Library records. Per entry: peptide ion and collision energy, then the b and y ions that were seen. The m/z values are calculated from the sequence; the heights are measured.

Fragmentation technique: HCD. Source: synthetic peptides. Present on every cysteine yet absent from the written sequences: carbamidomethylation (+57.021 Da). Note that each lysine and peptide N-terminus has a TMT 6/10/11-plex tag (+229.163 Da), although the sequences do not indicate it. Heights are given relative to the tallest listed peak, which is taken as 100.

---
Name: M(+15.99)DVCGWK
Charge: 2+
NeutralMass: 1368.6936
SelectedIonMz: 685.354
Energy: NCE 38
data:
  376.276: 100.00  # y1
  377.206: 16.00  # b1
  492.233: 28.00  # b2
  562.355: 23.00  # y2
  591.301: 8.00  # b3
  619.377: 62.99  # y3
  751.332: 5.00  # b4
  779.407: 54.00  # y4
  808.353: 3.00  # b5
  878.476: 52.00  # y5
  993.503: 31.01  # y6

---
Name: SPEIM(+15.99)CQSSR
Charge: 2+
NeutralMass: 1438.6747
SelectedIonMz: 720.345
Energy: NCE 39
data:
  175.119: 27.00  # y1
  262.151: 7.00  # y2
  317.202: 100.00  # b1
  349.183: 6.00  # y3
  477.242: 9.00  # y4
  543.298: 35.01  # b3
  562.247: 3.00  # y9²⁺
  637.272: 11.00  # y5
  656.382: 32.01  # b4
  803.417: 8.00  # b5
  897.392: 3.00  # y7
  963.448: 5.00  # b6
  1123.487: 5.00  # y9

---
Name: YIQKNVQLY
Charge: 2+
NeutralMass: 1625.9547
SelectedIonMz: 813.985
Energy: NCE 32
data:
  182.081: 3.00  # y1
  295.165: 2.00  # y2
  393.234: 17.00  # b1
  496.321: 8.00  # b4²⁺
  506.318: 10.00  # b2
  553.342: 27.00  # b5²⁺
  602.876: 37.01  # b6²⁺
  634.376: 7.00  # b3
  666.906: 100.00  # b7²⁺
  723.448: 39.99  # b8²⁺
  991.634: 2.00  # b4
  993.593: 4.00  # y6
  1105.677: 4.00  # b5
  1121.652: 5.00  # y7
  1204.745: 3.00  # b6
  1234.736: 5.00  # y8

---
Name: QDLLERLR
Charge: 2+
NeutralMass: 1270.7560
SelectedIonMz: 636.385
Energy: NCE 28
data:
  175.119: 38.99  # y1
  288.203: 21.00  # y2
  358.229: 24.00  # b1
  400.261: 10.00  # y6²⁺
  444.304: 26.00  # y3
  457.775: 4.00  # y7²⁺
  473.256: 100.00  # b2
  492.787: 18.01  # b6²⁺
  549.329: 16.00  # b7²⁺
  573.347: 4.00  # y4
  586.340: 26.00  # b3
  686.431: 6.00  # y5
  699.424: 23.00  # b4
  799.515: 49.00  # y6
  828.466: 38.99  # b5
  914.542: 13.00  # y7
  984.568: 13.00  # b6

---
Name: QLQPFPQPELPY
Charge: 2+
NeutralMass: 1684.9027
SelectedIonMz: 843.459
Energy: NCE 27
data:
  279.134: 58.01  # y2
  358.229: 1.00  # b1
  392.218: 6.00  # y3
  471.313: 2.00  # b2
  599.371: 22.00  # b3
  618.313: 9.00  # y5
  843.493: 100.00  # b5
  1068.604: 52.00  # b7
  1294.699: 14.00  # b9
  1407.783: 52.00  # b10

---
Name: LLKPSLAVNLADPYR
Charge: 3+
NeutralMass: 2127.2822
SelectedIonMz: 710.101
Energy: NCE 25
data:
  175.119: 4.00  # y1
  343.254: 2.00  # b1
  407.302: 10.00  # b3²⁺
  435.235: 58.98  # y3
  456.338: 1.00  # b2
  499.344: 1.00  # b5²⁺
  555.886: 4.00  # b6²⁺
  591.405: 5.00  # b7²⁺
  621.299: 1.00  # y5
  640.939: 7.00  # b8²⁺
  697.960: 6.00  # b9²⁺
  754.502: 6.00  # b10²⁺
  790.021: 4.00  # b11²⁺
  813.596: 1.00  # b3
  836.983: 1.00  # y13²⁺
  847.534: 100.00  # b12²⁺
  893.525: 3.00  # y14²⁺
  977.593: 2.00  # b14²⁺
  1018.532: 2.00  # y9
  1315.700: 3.00  # y12

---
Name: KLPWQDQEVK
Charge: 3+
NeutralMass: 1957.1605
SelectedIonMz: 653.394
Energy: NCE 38
data:
  294.218: 37.99  # b1²⁺
  350.760: 64.99  # b2²⁺
  376.276: 89.01  # y1
  399.286: 14.00  # b3²⁺
  475.344: 49.00  # y2
  492.326: 41.99  # b4²⁺
  556.355: 37.99  # b5²⁺
  587.428: 35.01  # b1
  604.387: 29.00  # y3
  613.869: 100.00  # b6²⁺
  629.835: 6.00  # y8²⁺
  677.898: 20.00  # b7²⁺
  686.377: 3.00  # y9²⁺
  700.512: 24.00  # b2
  732.445: 36.01  # y4
  742.419: 30.00  # b8²⁺
  791.953: 11.00  # b9²⁺
  797.565: 1.00  # b3
  847.472: 30.00  # y5
  975.531: 12.00  # y6
  983.644: 4.00  # b4
  1111.703: 2.00  # b5
  1161.610: 4.00  # y7
  1226.730: 4.00  # b6
  1258.663: 13.00  # y8
  1371.747: 2.00  # y9

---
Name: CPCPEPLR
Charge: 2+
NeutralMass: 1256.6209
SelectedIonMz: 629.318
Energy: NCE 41
data:
  175.119: 100.00  # y1
  288.203: 4.00  # y2
  385.256: 85.99  # y3
  390.201: 91.02  # b1
  434.721: 2.00  # y7²⁺
  487.254: 4.00  # b2
  611.351: 28.00  # y5
  647.284: 58.01  # b3
  744.337: 3.00  # b4
  771.382: 5.00  # y6
  868.435: 81.98  # y7
  873.380: 40.99  # b5
  970.432: 4.00  # b6

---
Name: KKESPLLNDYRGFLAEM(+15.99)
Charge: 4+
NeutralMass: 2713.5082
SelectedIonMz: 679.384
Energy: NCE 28
data:
  166.053: 60.01  # y1
  295.096: 12.00  # y2
  366.133: 9.33  # y3
  387.592: 1.33  # b4³⁺
  457.637: 8.00  # b6³⁺
  479.217: 2.67  # y4
  495.332: 14.66  # b7³⁺
  533.346: 6.67  # b8³⁺
  537.368: 1.33  # b3²⁺
  571.689: 9.33  # b9³⁺
  580.884: 4.00  # b4²⁺
  678.077: 5.33  # b11³⁺
  685.952: 5.33  # b6²⁺
  742.494: 4.00  # b7²⁺
  746.107: 13.33  # b13³⁺
  783.801: 39.99  # b14³⁺
  807.480: 83.98  # b15³⁺
  850.495: 100.00  # b16³⁺
  857.029: 17.33  # b9²⁺
  1002.471: 1.33  # y8

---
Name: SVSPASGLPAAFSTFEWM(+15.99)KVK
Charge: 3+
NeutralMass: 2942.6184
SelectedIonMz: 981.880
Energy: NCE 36
data:
  317.202: 25.51  # b1
  376.276: 31.64  # y1
  416.271: 34.69  # b2
  416.805: 7.14  # y3²⁺
  475.344: 11.22  # y2
  490.322: 2.04  # y4²⁺
  503.303: 47.95  # b3
  583.362: 8.16  # y5²⁺
  647.883: 2.04  # y6²⁺
  671.393: 16.32  # b5
  721.418: 3.06  # y7²⁺
  758.425: 13.27  # b6
  771.941: 2.04  # y8²⁺
  815.446: 61.23  # b7
  832.602: 13.27  # y3
  888.992: 3.06  # y10²⁺
  924.510: 3.06  # y11²⁺
  928.530: 100.00  # b8
  979.637: 4.08  # y4
  1008.555: 14.28  # y13²⁺
  1025.583: 2.04  # b9
  1093.608: 1.02  # y15²⁺
  1096.620: 9.19  # b10
  1137.124: 3.06  # y16²⁺
  1165.717: 6.12  # y5
  1167.657: 14.28  # b11
  1221.169: 5.10  # y18²⁺
  1235.148: 3.06  # b19²⁺
  1264.685: 2.04  # y19²⁺
  1284.682: 3.06  # b20²⁺
  1294.759: 4.08  # y6
  1314.725: 7.14  # b12
  1401.758: 3.06  # b13
  1441.828: 3.06  # y7
  1629.907: 3.06  # y9
  1776.976: 2.04  # y10
  1778.916: 4.08  # b16

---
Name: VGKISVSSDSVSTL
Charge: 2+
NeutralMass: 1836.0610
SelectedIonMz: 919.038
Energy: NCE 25
data:
  233.150: 6.12  # y2
  320.182: 5.10  # y3
  329.239: 10.21  # b1
  386.260: 1.02  # b2
  419.250: 1.02  # y4
  506.282: 2.04  # y5
  565.371: 6.12  # b7²⁺
  608.887: 5.10  # b8²⁺
  666.400: 91.85  # b9²⁺
  709.916: 55.08  # b10²⁺
  743.518: 4.08  # b3
  759.451: 100.00  # b11²⁺
  795.373: 2.04  # y8
  802.967: 74.51  # b12²⁺
  853.490: 39.79  # b13²⁺
  856.602: 8.16  # b4
  943.634: 2.04  # b5
  1042.703: 9.19  # b6
  1129.734: 3.06  # b7
  1216.767: 1.02  # b8
  1331.793: 4.08  # b9
  1508.837: 2.04  # y13
  1517.894: 3.06  # b11

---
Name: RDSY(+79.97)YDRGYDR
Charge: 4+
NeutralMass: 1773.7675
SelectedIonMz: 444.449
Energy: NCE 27
data:
  175.119: 60.01  # y1
  193.639: 8.00  # b1²⁺
  227.108: 3.00  # y3²⁺
  251.153: 79.98  # b2²⁺
  290.146: 16.00  # y2
  294.669: 5.00  # b3²⁺
  333.670: 93.99  # y5²⁺
  391.183: 18.01  # y6²⁺
  416.184: 15.00  # b4²⁺
  422.522: 48.00  # b7³⁺
  441.529: 6.00  # b8³⁺
  453.209: 12.00  # y3
  472.715: 62.99  # y7²⁺
  495.884: 8.00  # b9³⁺
  497.715: 12.00  # b5²⁺
  510.231: 50.98  # y4
  534.226: 100.00  # b10³⁺
  555.229: 77.00  # b6²⁺
  594.229: 18.01  # y8²⁺
  637.746: 40.99  # y9²⁺
  695.259: 5.00  # y10²⁺

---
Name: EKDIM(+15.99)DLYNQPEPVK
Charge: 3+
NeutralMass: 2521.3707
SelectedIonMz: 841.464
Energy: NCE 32
data:
  286.702: 15.00  # y3²⁺
  358.739: 1.00  # b2²⁺
  359.213: 2.00  # b1
  376.276: 31.01  # y1
  399.750: 7.00  # y5²⁺
  416.252: 22.00  # b3²⁺
  463.779: 1.00  # y6²⁺
  472.794: 4.00  # b4²⁺
  475.344: 5.00  # y2
  546.312: 3.00  # b5²⁺
  572.397: 85.99  # y3
  603.826: 50.98  # b6²⁺
  660.368: 26.00  # b7²⁺
  701.440: 10.00  # y4
  716.471: 2.00  # b2
  741.899: 18.01  # b8²⁺
  789.905: 2.00  # y11²⁺
  798.492: 100.00  # y5
  798.921: 29.00  # b9²⁺
  862.950: 34.01  # b10²⁺
  926.551: 3.00  # y6
  975.998: 4.00  # b12²⁺
  1040.594: 9.00  # y7
  1091.617: 1.00  # b5
  1203.657: 4.00  # y8
  1206.644: 4.00  # b6
  1316.741: 3.00  # y9
  1319.728: 3.00  # b7
  1482.791: 3.00  # b8
  1596.834: 3.00  # b9
  1724.893: 1.00  # b10

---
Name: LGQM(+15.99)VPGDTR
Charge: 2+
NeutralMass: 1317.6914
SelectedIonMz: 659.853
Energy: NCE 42
data:
  175.119: 14.00  # y1
  276.167: 100.00  # y2
  343.254: 10.00  # b1
  400.276: 7.00  # b2
  528.334: 16.00  # b3
  545.268: 7.00  # y5
  644.336: 3.00  # y6
  675.370: 4.00  # b4
  774.438: 1.00  # b5